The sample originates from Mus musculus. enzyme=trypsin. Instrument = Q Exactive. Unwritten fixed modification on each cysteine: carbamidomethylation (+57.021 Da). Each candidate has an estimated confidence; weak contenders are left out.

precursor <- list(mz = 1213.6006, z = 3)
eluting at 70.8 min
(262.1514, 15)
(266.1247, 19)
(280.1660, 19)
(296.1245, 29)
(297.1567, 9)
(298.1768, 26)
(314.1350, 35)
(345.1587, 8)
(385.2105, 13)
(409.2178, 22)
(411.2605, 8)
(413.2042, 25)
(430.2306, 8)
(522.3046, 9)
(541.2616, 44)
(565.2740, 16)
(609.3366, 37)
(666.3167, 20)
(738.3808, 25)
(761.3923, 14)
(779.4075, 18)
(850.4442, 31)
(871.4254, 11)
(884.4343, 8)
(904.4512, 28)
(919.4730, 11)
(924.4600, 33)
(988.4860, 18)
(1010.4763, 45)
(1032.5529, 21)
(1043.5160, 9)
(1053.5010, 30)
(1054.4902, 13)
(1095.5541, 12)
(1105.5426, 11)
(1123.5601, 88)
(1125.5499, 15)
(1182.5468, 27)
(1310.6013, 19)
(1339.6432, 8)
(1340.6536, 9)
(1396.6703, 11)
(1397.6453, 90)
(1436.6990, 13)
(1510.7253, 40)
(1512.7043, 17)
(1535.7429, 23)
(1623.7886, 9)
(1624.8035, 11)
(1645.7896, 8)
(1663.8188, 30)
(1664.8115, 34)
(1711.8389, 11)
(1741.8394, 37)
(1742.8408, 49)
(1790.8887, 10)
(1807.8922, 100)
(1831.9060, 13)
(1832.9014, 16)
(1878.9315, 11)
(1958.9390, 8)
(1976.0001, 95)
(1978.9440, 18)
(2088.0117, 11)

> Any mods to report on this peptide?
No, none to report.

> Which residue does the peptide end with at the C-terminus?
Arginine [R].

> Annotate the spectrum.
{"y2": 262.1514, "y3": 409.2178, "y4": 522.3046, "y5": 609.3366, "y6": 738.3808, "y7": 924.4600, "y8": 1053.5010, "y9": 1182.5468, "y10": 1310.6013, "y11": 1397.6453, "y12": 1510.7253, "y13": 1623.7886, "y15": 1807.8922, "y15++": 904.4512, "y16": 1878.9315, "y17": 1976.0001, "y17++": 988.4860, "b3": 266.1247, "b6": 565.2740, "b7": 666.3167, "b8": 779.4075, "b9": 850.4442, "b10": 1010.4763, "b11": 1123.5601, "b14": 1436.6990, "b15": 1535.7429, "b16": 1663.8188, "b18": 1831.9060, "y17-NH3": 1958.9390, "y18-H2O++": 1043.5160, "b8-H2O": 761.3923, "b11-H2O": 1105.5426, "b16-H2O": 1645.7896, "b17-H2O": 1742.8408, "int. LPS-H2O": 280.1660, "int. PSE-H2O": 296.1245, "int. QPA": 297.1567, "int. LPS": 298.1768, "int. PSE": 314.1350, "int. LAC": 345.1587, "int. PSLL": 411.2605, "int. PSEV": 413.2042, "int. PSEVQ": 541.2616, "y13 isotope": 1624.8035, "b16 isotope": 1664.8115, "b18 isotope": 1832.9014}

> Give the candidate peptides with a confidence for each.
GHALGETLACLPSEVQPAPSLLSQEEWESLFSR (prob. 99%)

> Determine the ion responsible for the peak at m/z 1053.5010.
The annotation at m/z 1053.5010 is y8, which stands for the last 8 residues (EWESLFSR), charge 1+.

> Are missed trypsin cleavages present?
Zero missed sites.

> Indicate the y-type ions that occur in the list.
y2, y3, y4, y5, y6, y7, y8, y9, y10, y11, y12, y13, y15, y16 and y17.

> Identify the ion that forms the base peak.
Ion: y15. m/z: 1807.8922. Corresponds to the last 15 residues (PSLLSQEEWESLFSR), charge 1+.